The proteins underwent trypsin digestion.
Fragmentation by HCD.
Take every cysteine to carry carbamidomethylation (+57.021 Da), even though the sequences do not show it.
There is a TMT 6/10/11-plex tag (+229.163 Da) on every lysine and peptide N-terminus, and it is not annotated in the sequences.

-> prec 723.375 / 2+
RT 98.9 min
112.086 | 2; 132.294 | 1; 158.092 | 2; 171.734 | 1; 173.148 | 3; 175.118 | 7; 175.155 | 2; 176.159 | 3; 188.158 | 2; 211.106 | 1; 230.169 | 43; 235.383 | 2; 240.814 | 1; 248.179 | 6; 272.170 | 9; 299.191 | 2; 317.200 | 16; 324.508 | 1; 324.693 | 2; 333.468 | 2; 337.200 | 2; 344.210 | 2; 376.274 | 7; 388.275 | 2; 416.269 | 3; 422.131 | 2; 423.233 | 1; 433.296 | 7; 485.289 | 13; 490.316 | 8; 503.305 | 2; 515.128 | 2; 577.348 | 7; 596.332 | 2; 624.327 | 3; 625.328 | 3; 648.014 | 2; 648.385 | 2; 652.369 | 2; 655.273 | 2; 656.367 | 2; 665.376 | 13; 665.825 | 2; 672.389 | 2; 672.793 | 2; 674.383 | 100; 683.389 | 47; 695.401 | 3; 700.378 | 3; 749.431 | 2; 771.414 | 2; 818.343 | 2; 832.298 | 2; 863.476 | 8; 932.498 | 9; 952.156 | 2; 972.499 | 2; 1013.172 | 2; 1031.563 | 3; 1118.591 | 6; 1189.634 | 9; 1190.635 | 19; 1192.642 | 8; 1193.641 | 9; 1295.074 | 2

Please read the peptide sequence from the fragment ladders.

Neutral precursor mass: 1444.735 Da, from m/z 723.375 at charge 2+.

y series, read from the C-terminus, starting from water plus a proton (19.018):
y1 376.274: +357.256 = K(+229.16)
y2 433.296: +57.022 = G
y3 490.316: +57.020 = G
y4 577.348: +87.032 = S
y5 648.385: +71.037 = A
y6 749.431: +101.046 = T
y 863.476: +114.045 = a mass that would fit N, or G + G
MH+ minus the last y ion: 582.27 = a gap, not read here

b series, N-terminal end first, starting from the mass of a proton (1.007):
b1 317.200: +316.193 = S with the terminal +229.16
b2 416.269: +99.069 = V

b 416.269 plus y 863.476 differs from the neutral mass plus two protons by 167.00 = S(+79.97)

These steps get as far as SVS[Phospho][114.045]TASGGK, leaving the gaps open.

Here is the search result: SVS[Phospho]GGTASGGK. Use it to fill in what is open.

114.045 Da is GG, whose residues add up to 114.043.
The whole peptide comes to 1444.733 Da, against 1444.735 measured.

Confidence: near certain
Fragment ions:
m/z 376.274: y1
m/z 433.296: y2
m/z 490.316: y3
m/z 577.348: y4
m/z 648.385: y5
m/z 324.693: y5(2+)
m/z 749.431: y6
m/z 863.476: y8
m/z 317.200: b1
m/z 416.269: b2
m/z 423.233: y8-18(2+)
m/z 932.498: y9-98
m/z 1031.563: y10-98
m/z 485.289: b3-98
m/z 700.378: b6-98
m/z 771.414: b7-98
m/z 972.499: b10-98
m/z 388.275: a2
m/z 674.383: precursor-98(2+)
m/z 230.169: whole tag